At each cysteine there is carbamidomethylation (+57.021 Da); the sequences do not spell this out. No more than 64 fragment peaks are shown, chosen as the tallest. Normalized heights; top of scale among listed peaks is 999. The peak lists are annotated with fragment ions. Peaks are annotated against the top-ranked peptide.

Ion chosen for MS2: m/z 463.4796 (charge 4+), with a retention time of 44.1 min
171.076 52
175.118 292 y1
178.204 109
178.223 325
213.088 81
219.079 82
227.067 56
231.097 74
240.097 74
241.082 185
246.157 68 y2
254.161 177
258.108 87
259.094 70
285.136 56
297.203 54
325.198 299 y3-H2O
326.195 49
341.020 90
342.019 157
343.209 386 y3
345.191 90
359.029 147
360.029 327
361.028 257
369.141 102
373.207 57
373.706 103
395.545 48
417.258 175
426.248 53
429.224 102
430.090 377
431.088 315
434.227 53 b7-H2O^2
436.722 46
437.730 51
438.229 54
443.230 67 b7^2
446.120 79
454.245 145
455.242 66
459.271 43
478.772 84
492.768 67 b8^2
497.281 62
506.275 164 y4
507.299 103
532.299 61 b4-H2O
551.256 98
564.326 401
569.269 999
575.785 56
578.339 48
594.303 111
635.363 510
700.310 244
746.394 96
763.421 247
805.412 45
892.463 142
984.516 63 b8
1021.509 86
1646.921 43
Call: LK[+114.0429]GHTSFVNSCYPAR - 90%
Explained intensity: 16%
Cleavages seen: 6 of 14
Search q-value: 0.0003
Protein match: U5 small nuclear ribonucleoprotein 40 kDa protein (SNRNP40, Q96DI7)
Taxon: Homo sapiens
Residues whose order the peaks leave open: L1-F7, N9-C11

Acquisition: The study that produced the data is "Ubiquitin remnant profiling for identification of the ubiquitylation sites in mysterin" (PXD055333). Taxonomy: Homo sapiens. The sample: strain: HEK293T; material: cells; genotype: mysterin RING finger mutant (H4014N) overexpression; extract: K-ε-GG ubiquitin remnant peptide enrichment. The digest was prepared with trypsin. Run on Orbitrap Fusion Lumos, fragmented with HCD.